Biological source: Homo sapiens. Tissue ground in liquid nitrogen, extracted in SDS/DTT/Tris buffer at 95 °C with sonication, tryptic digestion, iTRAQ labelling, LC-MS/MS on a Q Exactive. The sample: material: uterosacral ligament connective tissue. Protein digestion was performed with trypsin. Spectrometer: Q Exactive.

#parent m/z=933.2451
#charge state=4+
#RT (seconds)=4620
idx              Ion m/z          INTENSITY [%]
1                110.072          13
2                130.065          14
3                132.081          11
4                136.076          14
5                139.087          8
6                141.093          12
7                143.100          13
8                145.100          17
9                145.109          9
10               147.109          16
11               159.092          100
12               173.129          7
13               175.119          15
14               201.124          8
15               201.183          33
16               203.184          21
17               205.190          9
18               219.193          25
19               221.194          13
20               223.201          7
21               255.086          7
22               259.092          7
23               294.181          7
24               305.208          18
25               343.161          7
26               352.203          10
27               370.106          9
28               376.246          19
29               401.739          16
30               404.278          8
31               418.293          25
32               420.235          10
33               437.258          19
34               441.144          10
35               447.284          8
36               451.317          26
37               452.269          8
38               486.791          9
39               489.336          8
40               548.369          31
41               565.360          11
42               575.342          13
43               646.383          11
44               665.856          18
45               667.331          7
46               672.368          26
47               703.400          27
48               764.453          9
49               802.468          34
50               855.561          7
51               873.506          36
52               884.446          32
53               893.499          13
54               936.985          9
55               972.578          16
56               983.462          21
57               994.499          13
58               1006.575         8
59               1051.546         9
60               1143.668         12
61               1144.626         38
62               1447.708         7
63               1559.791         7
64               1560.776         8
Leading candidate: (itraq8)-AAQAGVAVGDWVLSIDGENAGSLTHIEAQNK(itraq8)
Conf.: 0.99
Molecular formula: C148[13C]14H261N45[15N]2O53; Monoisotopic mass: 3728.9583 Da; Cleavages seen: 16 of 30; Protein match: PDZ and LIM domain protein 7 (PDLIM7, Q9NR12); Species: Homo sapiens; Observed mass: 3728.951 Da
Labelled peaks: y1 (451.32) | y2 (565.36) | y4 (764.45) | y5 (893.50) | y6 (1006.58) | y15^2 (936.99) | y16^2 (994.50) | b1 (376.25) | b2 (447.28) | b3 (575.34) | b4 (646.38) | b5 (703.40) | b6 (802.47) | b7 (873.51) | b8 (972.58) | b10 (1144.63) | int AVGD (343.16) | immonium H (110.07) | immonium W (159.09) | cleaved tag (305.21)